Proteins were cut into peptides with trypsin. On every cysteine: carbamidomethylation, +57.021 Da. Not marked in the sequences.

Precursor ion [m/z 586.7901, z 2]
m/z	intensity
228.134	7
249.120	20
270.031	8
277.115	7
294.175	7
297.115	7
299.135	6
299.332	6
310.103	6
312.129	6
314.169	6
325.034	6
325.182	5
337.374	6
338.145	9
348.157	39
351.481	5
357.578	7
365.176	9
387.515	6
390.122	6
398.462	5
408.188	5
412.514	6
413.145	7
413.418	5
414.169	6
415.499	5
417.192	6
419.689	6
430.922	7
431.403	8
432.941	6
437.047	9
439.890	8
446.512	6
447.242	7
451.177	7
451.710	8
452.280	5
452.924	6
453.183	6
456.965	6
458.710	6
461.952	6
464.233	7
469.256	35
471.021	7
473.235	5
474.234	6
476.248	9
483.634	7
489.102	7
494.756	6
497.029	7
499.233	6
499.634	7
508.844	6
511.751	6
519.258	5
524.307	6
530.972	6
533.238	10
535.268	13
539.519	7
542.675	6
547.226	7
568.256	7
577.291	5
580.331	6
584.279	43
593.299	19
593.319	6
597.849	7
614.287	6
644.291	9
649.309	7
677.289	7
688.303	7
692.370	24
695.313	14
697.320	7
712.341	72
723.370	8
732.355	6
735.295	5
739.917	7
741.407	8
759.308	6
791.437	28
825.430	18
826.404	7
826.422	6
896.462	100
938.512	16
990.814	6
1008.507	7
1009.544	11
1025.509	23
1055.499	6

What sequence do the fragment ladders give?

The precursor, m/z 586.7901 with charge state 2+, has neutral mass 1171.566 Da.

From the C-terminus, the y series, with water plus one proton (19.018) as its origin:
y? 469.256: +450.238 = a gap, not read here
y? 584.279: +115.023 = D
y? 712.341: +128.062 = Q
y? 825.430: +113.089 = L/I
y? 896.462: +71.032 = A
y? 1025.509: +129.047 = E
How far from the last y ion to MH+? 147.06 = F

b series, read from the N-terminus, beginning at a proton (1.007):
b2 277.115: +276.108 = maybe E + F; order not shown
b3 348.157: +71.042 = A

From these steps alone: FEALQD[450.238 Da]. L stands for leucine or isoleucine, which have the same mass.

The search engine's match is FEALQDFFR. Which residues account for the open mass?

FFR accounts for the 450.238 gap (calc. 450.238).
The whole peptide comes to 1171.566 Da, against 1171.566 measured.

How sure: 99%
Interpreted peaks: a2 (249.120), b2 (277.115), internal EAL (314.169), b3 (348.157), y3 (469.256), y4 (584.279), y5-17 (695.313), y5 (712.341), y6 (825.430), y7 (896.462), y8 (1025.509)